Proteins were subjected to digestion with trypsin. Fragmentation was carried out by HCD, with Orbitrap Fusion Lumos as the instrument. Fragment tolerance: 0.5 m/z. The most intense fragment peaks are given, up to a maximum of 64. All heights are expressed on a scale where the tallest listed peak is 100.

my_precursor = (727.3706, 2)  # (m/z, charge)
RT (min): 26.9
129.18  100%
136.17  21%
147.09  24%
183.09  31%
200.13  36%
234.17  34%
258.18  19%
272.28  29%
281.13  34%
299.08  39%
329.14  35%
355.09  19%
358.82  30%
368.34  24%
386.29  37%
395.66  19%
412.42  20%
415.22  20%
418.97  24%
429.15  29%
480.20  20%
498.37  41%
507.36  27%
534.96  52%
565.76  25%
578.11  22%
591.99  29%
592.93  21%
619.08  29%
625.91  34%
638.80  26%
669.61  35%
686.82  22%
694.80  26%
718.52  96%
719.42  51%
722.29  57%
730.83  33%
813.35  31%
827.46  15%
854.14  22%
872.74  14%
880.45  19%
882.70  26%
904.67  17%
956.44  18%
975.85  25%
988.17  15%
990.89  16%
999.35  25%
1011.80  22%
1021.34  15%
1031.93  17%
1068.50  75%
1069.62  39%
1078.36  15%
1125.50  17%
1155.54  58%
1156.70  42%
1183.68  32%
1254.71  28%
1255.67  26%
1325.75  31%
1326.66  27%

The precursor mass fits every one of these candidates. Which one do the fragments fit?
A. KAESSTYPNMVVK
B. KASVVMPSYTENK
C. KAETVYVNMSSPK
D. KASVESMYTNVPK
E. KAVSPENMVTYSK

Answer: E (KAVSPENMVTYSK). Matched b and y ions by option: 6 for A, 7 for B, 6 for C, 7 for D and 14 for E.

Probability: 99%
Fragment annotation: 129.18: y1-H2O; 136.17: Imm-Y; 147.09: y1; 183.09: b2-NH3; 200.13: b2; 234.17: y2; 281.13: b3-H2O; 299.08: b3; 368.34: b4-H2O; 386.29: b4; 480.20: y4-H2O; 498.37: y4; 534.96: y9++; 718.52: precursor-H2O++; 956.44: b9; 1068.50: y9; 1069.62: y9 isotope; 1155.54: y10; 1156.70: y10 isotope; 1254.71: y11; 1255.67: y11 isotope; 1325.75: y12; 1326.66: y12 isotope